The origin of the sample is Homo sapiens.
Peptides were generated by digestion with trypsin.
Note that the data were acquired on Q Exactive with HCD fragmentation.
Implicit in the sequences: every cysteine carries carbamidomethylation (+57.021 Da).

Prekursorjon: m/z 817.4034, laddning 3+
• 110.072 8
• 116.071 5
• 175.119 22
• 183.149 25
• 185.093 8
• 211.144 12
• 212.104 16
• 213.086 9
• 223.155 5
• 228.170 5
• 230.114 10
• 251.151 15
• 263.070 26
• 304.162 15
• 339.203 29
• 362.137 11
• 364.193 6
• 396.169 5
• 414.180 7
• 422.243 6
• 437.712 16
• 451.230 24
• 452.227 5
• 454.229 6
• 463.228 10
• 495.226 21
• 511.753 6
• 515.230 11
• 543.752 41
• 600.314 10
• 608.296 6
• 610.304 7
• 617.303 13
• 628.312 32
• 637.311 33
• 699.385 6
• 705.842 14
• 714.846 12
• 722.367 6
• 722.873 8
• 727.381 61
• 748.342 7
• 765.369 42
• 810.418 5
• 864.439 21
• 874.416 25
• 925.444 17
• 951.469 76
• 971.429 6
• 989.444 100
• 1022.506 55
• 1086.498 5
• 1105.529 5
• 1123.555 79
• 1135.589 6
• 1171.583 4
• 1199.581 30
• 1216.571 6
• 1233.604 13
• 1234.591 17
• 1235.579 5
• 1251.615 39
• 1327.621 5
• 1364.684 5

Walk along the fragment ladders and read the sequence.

The precursor has m/z 817.4034 and charge 3+, which gives a neutral mass of 2449.188 Da.

Take water plus a proton (19.018) as the start and read the y series from the C-terminus:
y1 175.119: +156.101 = R
y2 304.162: +129.043 = E
y3 451.230: +147.068 = F
y4 637.311: +186.081 = W
y5 765.369: +128.058 = Q
y6 864.439: +99.070 = V
y7 951.469: +87.030 = S
y8 1022.506: +71.037 = A
y9 1123.555: +101.049 = T
y10 1251.615: +128.060 = Q
From the last y ion to the intact peptide (MH+): 1198.58 = a gap, left open

Series: b; read from: N-terminus; start: a proton (1.007):
b2 251.151: +250.144 = a gap (could be H + L/I, in either order)
b3 414.180: +163.029 = M(+31.99)
b4 515.230: +101.050 = T
b5 628.312: +113.082 = L/I
b6 727.381: +99.069 = V
b7 874.416: +147.035 = M(+15.99)
b8 989.444: +115.028 = D
b9 1086.498: +97.054 = P
b10 1199.581: +113.083 = L/I

From these steps alone: [250.144]M(diox)TLVM(ox)DPLQTASVQWFER. I and L are not distinguished.

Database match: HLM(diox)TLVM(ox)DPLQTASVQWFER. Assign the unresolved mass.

HL weighs 250.143, for the gap of 250.144.
Calculated mass 2449.177 Da; observed 2449.188 Da.

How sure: fairly high
Labelled peaks: 175.119 -> y1; 304.162 -> y2; 451.230 -> y3; 637.311 -> y4; 765.369 -> y5; 864.439 -> y6; 951.469 -> y7; 1022.506 -> y8; 511.753 -> y8++; 1123.555 -> y9; 1251.615 -> y10; 251.151 -> b2; 414.180 -> b3; 515.230 -> b4; 628.312 -> b5; 727.381 -> b6; 364.193 -> b6++; 874.416 -> b7; 437.712 -> b7++; 989.444 -> b8; 495.226 -> b8++; 1086.498 -> b9; 543.752 -> b9++; 1199.581 -> b10; 714.846 -> b12++; 748.342 -> y5-NH3; 1233.604 -> y10-H2O; 1234.591 -> y10-NH3; 617.303 -> y10-H2O++; 722.367 -> y12-H2O++; 722.873 -> y12-NH3++; 396.169 -> b3-H2O; 610.304 -> b5-H2O; 810.418 -> b7-CH4SO; 925.444 -> b8-CH4SO; 971.429 -> b8-H2O; 1135.589 -> b10-CH4SO; 1364.684 -> b12-CH4SO; 705.842 -> b12-H2O++; 223.155 -> a2; 600.314 -> a5; 699.385 -> a6; 1171.583 -> a10; 183.149 -> PL-CO internal; 185.093 -> DP-CO internal; 211.144 -> PL internal; 212.104 -> QT-H2O internal; 213.086 -> DP internal; 230.114 -> QT internal; 263.070 -> M(ox)D internal; 339.203 -> PLQ internal; 362.137 -> VM(ox)D internal; 454.229 -> DPLQ internal; 110.072 -> immonium H